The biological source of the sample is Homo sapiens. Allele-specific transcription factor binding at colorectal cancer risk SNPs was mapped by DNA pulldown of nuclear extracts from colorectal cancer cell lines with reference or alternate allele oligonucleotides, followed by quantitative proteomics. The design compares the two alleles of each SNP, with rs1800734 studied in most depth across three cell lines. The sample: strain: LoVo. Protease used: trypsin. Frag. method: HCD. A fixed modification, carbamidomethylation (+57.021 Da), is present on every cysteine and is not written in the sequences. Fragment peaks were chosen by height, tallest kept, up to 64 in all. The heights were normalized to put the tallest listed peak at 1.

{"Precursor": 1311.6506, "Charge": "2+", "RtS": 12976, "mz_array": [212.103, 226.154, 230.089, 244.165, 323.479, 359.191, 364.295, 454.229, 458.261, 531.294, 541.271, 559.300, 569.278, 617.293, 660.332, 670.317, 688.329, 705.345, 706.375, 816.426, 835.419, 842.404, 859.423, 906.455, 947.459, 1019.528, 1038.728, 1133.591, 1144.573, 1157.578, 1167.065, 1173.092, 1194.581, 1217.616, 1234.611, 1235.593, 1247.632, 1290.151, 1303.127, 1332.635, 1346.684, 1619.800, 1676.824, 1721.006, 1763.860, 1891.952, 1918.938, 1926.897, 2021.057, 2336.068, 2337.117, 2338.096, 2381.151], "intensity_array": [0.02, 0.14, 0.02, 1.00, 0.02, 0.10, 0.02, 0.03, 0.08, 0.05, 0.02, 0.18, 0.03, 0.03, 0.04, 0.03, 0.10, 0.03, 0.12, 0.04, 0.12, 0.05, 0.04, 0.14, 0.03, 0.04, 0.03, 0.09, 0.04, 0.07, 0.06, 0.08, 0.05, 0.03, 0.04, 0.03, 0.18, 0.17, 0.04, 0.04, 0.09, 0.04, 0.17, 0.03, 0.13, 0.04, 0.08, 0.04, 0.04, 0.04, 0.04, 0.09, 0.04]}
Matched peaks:
244.17  y2 +PK
359.19  y3 +D
458.26  y4 +V
559.30  y5 +T
706.38  y6 +F
835.42  y7 +E
906.46  y8 +A
1019.53  y9 +L
1133.59  y10 +N
1247.63  y11 +N
1346.68  y12 +V
1619.80  y14 +CI
1676.82  y15 +G
1763.86  y16 +S
1891.95  y17 +K
1144.57  y21++
1173.09  y22++ +G
859.42  b8
688.33  b13++
226.15  y2-H2O
842.40  b8-NH3
1303.13  prec-NH3++
212.10  GPG internal
Possible peptides:
  (carb)-AYGPGLEKSGCIVNNLAEFTVDPK	0.90
  AYGPGLEK(carb)SGCIVNNLAEFTVDPK	0.05
Too few site-determining ions to place the modification firmly.
Molecular formula: C115H180N30O38S | Backbone bonds with an ion: 17 of 23 | Protein: Filamin-B (FLNB, O75369) | Position in protein: 650-673 | Order not shown by the fragments: A1-Y2, P4-E7, C11-I12, P23-K24